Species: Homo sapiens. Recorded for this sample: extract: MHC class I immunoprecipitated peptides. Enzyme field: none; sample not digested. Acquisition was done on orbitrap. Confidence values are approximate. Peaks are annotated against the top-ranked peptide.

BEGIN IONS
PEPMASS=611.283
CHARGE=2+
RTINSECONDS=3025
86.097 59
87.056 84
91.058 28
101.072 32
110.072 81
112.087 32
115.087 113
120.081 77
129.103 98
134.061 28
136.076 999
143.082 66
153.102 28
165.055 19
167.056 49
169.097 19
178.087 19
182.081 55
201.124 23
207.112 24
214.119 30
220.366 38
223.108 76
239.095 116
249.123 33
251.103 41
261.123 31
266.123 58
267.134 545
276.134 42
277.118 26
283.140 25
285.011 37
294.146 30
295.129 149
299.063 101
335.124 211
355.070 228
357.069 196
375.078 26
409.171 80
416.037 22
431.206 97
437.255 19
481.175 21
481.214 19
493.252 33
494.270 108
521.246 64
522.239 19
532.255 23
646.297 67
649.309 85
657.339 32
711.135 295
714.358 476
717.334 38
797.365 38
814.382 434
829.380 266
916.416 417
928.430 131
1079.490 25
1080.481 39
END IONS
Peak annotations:
y1: 182.08
y3: 437.26
y4: 494.27
y5: 657.34
y6: 714.36
y7: 829.38
y8: 916.42
y9: 1079.49
b2: 143.08
a2: 115.09
imm. R-NH3: 112.09
imm. Y: 136.08
Candidate: AAYSDGYGRVY
Match probability: 99%
Calculated mass: 1220.5462 Da; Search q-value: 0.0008; Protein match: RNA binding protein fox-1 homolog 2 (RBFOX2, O43251); Precursor neutral mass: 1220.551 Da; Order taken from the database: R9-V10